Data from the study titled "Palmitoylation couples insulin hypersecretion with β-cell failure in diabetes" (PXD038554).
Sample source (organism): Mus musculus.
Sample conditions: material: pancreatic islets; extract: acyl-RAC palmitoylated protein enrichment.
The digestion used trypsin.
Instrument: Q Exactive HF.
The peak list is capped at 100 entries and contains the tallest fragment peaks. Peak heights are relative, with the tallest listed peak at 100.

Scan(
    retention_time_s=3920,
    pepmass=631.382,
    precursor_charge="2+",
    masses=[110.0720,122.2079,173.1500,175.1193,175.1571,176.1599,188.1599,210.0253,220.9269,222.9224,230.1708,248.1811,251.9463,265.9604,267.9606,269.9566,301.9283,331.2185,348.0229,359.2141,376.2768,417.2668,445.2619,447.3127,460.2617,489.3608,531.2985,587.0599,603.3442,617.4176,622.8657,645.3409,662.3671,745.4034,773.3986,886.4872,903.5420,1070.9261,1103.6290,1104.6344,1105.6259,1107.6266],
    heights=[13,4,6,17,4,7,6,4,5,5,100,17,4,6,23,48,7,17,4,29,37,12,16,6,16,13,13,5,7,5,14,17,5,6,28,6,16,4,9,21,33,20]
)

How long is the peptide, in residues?
The peptide has 7 residues.

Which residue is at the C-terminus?
Lysine (K)

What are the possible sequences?
(tmt)-ETANQLK(tmt) [confident, 99%]

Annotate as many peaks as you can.
230.17 = whole tag, 376.28 = y1, 359.21 = b1, 773.40 = b5, 331.22 = a1, 645.34 = b4, 903.54 = y6, 460.26 = b2, 622.87 = p-NH3(2+), 489.36 = y2, 531.30 = b3, 886.49 = b6, 745.40 = a5, 617.42 = y3

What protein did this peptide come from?
Lysosome membrane protein 2 (Scarb2, O35114), residues 420 to 426.

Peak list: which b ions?
b1, b2, b3, b4, b5 and b6.

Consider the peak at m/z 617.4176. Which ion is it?
Ion y3 is the peak at m/z 617.4176: the last 3 residues (QLK), charge 1+.

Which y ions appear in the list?
y1, y2, y3 and y6.